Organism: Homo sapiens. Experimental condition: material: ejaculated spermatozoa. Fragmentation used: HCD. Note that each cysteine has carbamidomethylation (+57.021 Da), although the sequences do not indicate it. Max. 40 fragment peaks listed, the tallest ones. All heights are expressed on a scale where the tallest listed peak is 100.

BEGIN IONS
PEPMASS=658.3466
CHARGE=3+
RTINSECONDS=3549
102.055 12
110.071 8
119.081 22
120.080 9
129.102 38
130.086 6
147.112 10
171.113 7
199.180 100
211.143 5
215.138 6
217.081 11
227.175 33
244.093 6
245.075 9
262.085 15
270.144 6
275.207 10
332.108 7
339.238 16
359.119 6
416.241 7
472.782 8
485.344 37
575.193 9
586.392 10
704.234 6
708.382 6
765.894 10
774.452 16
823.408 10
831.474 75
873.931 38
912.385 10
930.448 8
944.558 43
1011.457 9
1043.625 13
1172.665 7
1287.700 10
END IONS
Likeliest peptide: LLTDDQDEVLGGMTPLKK (confidence 0.99)
Mods: none
Theoretical neutral mass: 1972.0187 Da
Share of listed intensity explained: 88%
Protein match: N-acetylglucosamine-6-sulfatase (GNS, P15586)
Position in protein: 52-69
Organism: Homo sapiens
Explained peaks:
mz,ion
102.055,Imm-E
129.102,y1-H2O
130.086,y1-NH3
147.112,y1
171.113,int(LG)
199.180,a2
211.143,int(PL)
215.138,int(LT)
217.081,int(TD)
227.175,b2
244.093,int(DQ)
245.075,int(DE)
275.207,y2
332.108,int(TDD)
339.238,int(PLK)
359.119,int(DDQ)
416.241,y8++
472.782,y9++
485.344,y4
586.392,y5
708.382,y13++
765.894,y14++
774.452,y7
823.408,y15++
831.474,y8
873.931,y16++
912.385,b8-H2O
944.558,y9
1011.457,b9-H2O
1043.625,y10
1172.665,y11
1287.700,y12